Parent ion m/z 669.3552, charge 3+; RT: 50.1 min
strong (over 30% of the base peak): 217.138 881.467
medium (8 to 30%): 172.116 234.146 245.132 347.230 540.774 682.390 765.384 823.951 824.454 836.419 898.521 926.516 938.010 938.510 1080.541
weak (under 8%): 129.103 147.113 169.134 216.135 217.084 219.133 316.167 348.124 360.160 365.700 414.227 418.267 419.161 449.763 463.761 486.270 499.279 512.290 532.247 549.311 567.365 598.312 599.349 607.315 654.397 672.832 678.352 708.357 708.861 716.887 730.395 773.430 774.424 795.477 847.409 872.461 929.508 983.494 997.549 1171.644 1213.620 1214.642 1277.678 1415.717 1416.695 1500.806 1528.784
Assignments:
ion	m/z
y1 +K	147.113
y2 +S	234.146
y3 +I	347.230
y4 +A	418.267
y5 +M	549.311
y6 +E	678.352
y7 +S	765.384
y8 +A	836.419
y9 +F	983.494
y10 +P	1080.541
y10++	540.774
y13++ +RPV	716.887
y14++ +L	773.430
y15++ +T	823.951
y16++ +D	881.467
y17++ +I	938.010
b2 +MI	245.132
b3 +D	360.160
b6 +TLR	730.395
b6++	365.700
b7++ +P	414.227
b8 +V	926.516
b8++	463.761
b9++ +P	512.290
y1-H2O	129.103
y2-H2O	216.135
y16-H2O++	872.461
a2	217.138
a8	898.521
internal DT	217.084
internal PFA	316.167
internal SEM	348.124
internal ASEM	419.161
internal DTLR	486.270
y15++ M+1	824.454
y17++ M+1	938.510
What it could be:
1) MIDTLRPVPFASEMAISK 0.99
Mods: none
Molecular formula: C89H148N22O26S2
Theoretical neutral mass: 2005.0377 Da
Matched intensity: 79%
Backbone bonds with an ion: 17 of 17
From protein: Dual specificity protein phosphatase 6 (DUSP6, Q16828)
Location: 1-18
Precursor neutral mass: 2005.044 Da

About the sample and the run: The sample derives from Homo sapiens. Protein digestion was performed with trypsin. Fragmentation: HCD.